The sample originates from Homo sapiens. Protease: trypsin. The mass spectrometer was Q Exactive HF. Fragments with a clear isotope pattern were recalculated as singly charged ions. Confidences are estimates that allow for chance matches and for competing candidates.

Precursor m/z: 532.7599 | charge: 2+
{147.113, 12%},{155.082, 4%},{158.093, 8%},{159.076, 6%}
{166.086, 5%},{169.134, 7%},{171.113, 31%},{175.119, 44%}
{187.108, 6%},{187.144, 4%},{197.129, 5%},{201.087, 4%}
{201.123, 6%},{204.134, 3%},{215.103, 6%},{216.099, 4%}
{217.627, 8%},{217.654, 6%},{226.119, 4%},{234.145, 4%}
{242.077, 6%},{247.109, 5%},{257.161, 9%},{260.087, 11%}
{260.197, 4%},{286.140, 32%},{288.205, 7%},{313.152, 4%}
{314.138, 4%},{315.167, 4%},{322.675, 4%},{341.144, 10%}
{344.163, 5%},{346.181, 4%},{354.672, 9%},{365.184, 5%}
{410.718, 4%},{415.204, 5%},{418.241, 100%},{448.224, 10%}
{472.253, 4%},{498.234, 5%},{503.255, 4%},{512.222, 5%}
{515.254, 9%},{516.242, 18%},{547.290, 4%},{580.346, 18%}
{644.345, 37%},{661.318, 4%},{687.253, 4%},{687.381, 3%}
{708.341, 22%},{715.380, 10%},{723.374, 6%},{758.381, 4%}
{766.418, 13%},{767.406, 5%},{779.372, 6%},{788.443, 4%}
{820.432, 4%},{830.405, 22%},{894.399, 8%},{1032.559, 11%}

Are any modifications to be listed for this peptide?
Yes, report oxidation on M7 and oxidation on M9.

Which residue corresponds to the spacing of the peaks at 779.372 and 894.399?
Here the gap is 115.027, a match for aspartate (D) with its residue mass of 115.027.

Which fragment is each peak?
y1+ +K 147.11, y3+ +AM(+15.99) 365.18, y4+ +M(+15.99) 512.22, y6+ +PV 708.34, y6++ 354.67, y7+ +A 779.37, y8+ +D 894.40, b2+ +AV 171.11, b3+ +D 286.14, y4-CH4SO+ 448.22, y5-CH4SO+ 547.29, y6-CH4SO+ 644.35, y6-CH4SO++ 322.68, y7-CH4SO+ 715.38, y8-CH4SO+ 830.41, internal PVM(+15.99) 344.16

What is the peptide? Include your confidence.
AVDAPVM(+15.99)AM(+15.99)K
How sure: secure

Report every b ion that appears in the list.
b2 and b3.

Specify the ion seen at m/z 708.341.
m/z 708.341 = y6+; the last 6 residues (PVMAMK), charge 1+.

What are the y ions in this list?
y1, y3, y4, y6, y7 and y8.

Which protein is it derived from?
PMS1 protein homolog 1 (PMS1, P54277), residues 63 to 72.